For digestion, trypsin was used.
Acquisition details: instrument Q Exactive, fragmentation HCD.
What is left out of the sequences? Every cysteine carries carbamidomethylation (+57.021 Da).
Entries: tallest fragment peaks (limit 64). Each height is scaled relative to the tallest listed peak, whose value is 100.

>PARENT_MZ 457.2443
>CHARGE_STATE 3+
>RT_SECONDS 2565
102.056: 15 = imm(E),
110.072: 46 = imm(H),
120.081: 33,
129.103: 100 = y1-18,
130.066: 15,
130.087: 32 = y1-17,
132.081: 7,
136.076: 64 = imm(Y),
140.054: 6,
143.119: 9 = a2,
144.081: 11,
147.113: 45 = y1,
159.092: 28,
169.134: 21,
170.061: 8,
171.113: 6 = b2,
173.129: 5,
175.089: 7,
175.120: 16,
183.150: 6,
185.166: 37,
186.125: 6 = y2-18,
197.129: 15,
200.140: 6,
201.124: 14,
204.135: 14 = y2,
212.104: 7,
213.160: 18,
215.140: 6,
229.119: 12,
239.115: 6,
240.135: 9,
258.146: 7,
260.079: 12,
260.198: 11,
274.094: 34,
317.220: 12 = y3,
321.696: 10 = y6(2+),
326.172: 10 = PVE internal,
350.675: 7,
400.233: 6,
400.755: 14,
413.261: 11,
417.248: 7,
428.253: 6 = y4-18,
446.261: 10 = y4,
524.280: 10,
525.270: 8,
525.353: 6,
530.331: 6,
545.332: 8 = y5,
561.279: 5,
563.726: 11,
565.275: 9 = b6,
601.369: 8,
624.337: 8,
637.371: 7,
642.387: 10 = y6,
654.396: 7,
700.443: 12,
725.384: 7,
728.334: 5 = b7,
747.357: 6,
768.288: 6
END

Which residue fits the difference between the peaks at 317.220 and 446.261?
Subtraction gives 129.041, which matches the residue mass of glutamate (E) (129.043).

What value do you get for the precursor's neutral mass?
The expression (m/z − 1.00728) × 3 evaluates to 1368.711 Da.

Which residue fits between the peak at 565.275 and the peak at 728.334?
Difference 163.059, in line with tyrosine (Y) (residue mass 163.063).

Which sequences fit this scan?
GLHEAGYPVELGK [0.99]

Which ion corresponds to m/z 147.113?
m/z 147.113: y1, the last residue (K), charge 1+.

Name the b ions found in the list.
b2, b6 and b7.

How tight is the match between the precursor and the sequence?
We calculate m/z 457.2419, so the error is +5.3 ppm.

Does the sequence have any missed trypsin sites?
No.